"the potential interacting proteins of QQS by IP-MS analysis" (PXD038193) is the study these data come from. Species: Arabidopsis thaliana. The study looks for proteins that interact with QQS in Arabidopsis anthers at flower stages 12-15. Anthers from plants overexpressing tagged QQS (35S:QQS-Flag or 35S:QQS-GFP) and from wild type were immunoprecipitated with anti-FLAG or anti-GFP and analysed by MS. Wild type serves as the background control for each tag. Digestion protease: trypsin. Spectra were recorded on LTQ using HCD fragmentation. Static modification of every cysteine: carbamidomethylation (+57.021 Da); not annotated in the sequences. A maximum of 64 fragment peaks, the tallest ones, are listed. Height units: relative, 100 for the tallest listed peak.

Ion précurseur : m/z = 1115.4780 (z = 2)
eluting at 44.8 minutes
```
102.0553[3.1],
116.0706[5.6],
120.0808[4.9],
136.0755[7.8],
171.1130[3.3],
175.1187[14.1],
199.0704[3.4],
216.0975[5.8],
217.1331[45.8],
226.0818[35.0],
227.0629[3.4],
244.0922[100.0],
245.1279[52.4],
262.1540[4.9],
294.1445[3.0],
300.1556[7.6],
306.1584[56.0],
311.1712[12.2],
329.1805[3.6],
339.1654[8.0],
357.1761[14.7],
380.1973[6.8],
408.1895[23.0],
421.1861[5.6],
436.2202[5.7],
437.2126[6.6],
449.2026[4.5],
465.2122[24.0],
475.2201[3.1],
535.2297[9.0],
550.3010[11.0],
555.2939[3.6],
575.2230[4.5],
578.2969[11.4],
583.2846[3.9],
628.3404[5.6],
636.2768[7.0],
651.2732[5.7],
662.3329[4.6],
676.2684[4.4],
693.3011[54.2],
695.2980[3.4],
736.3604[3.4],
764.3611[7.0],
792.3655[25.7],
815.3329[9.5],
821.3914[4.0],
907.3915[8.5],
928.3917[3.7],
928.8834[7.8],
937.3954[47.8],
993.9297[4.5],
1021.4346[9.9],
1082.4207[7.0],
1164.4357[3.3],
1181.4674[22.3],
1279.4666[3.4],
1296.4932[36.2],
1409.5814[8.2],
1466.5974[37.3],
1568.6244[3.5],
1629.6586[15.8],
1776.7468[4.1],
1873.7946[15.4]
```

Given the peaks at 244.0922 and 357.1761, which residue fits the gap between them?
The difference is 113.0839, which corresponds to leucine or isoleucine (L/I), residue mass 113.0841.

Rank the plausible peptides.
* ENIPFYGIDCNDVGTNDMR, near certain

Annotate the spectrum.
y1 (175.1187), y2 (306.1584), y3 (421.1861), y4 (535.2297), y5 (636.2768), y6 (693.3011), y7 (792.3655), y8 (907.3915), y9 (1021.4346), y10 (1181.4674), y11 (1296.4932), y12 (1409.5814), y13 (1466.5974), y14 (1629.6586), y14^2+ (815.3329), y15 (1776.7468), y16 (1873.7946), y16^2+ (937.3954), y17^2+ (993.9297), b2 (244.0922), b3 (357.1761), b6 (764.3611), y6-NH3 (676.2684), y10-NH3 (1164.4357), y11-NH3 (1279.4666), y16-H2O^2+ (928.3917), y16-NH3^2+ (928.8834), b2-H2O (226.0818), b2-NH3 (227.0629), b3-H2O (339.1654), b4-H2O (436.2202), b5-H2O (583.2846), a1 (102.0553), a2 (216.0975), a3 (329.1805), a6 (736.3604), internal GI (171.1130), internal PF-CO (217.1331), internal PF (245.1279), internal PFY (408.1895), internal YGID (449.2026), internal PFYG (465.2122), internal PFYGI (578.2969), Imm-F (120.0808), Imm-Y (136.0755)

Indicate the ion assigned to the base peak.
Peak m/z 244.0922 -> b2: the first 2 residues (EN), charge 1+.

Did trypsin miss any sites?
None present.